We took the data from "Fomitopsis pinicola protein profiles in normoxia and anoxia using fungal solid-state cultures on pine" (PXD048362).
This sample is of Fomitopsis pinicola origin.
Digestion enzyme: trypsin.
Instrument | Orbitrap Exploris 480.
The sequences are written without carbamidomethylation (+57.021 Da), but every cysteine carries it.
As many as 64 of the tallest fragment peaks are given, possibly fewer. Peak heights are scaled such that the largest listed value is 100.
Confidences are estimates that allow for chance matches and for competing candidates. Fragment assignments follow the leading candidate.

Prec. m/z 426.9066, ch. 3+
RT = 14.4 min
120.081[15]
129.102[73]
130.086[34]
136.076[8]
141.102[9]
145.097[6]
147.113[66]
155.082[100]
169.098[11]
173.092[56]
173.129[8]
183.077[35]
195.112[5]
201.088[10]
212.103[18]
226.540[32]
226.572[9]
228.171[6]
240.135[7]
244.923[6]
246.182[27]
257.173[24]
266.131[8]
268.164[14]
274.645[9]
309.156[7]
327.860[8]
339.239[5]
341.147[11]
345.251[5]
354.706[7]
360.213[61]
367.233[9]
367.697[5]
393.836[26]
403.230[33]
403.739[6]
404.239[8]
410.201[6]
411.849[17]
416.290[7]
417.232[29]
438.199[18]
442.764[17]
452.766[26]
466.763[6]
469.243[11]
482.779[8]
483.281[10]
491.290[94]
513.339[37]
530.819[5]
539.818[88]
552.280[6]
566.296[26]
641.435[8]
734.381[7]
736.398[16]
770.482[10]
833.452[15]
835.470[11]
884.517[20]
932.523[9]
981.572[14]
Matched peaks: 491.290 y9++; 539.818 y10++; 129.102 y1-H2O+; 147.113 y1+; 360.213 y10+++; 173.092 a2+; 513.339 y5+; 183.077 b2-H2O+; 130.086 y1-NH3+; 246.182 y2+; 566.296 int. PPNEK; 257.173 y5++; 884.517 y8+; 438.199 int. PPNE; 212.103 int. PN; 442.764 y8++; 268.164 int. PAV; 981.572 y9+; 469.243 int. PNEK; 169.098 int. AP; 341.147 int. PNE; 770.482 y7+; 201.088 b2+; 367.233 int. PAVV; 141.102 int. AP-CO; 641.435 y6+; 482.779 y9-NH3++; 173.129 y3++; 327.860 y9+++; 416.290 y4+; 309.156 int. PPN; 228.171 y2-H2O+; 195.112 int. PP; 345.251 y3+
Shortlist:
- EAPPNEKPAVVK [confident, 99%]
PTMs: none
Theoretical neutral mass: 1277.6980 Da
Precursor mass error: +0.0 ppm
From protein: 40S ribosomal protein S15 (FOMPIDRAFT_1023641, S8FR15)
Position in protein: 75-86
Order taken from the database: E1-A2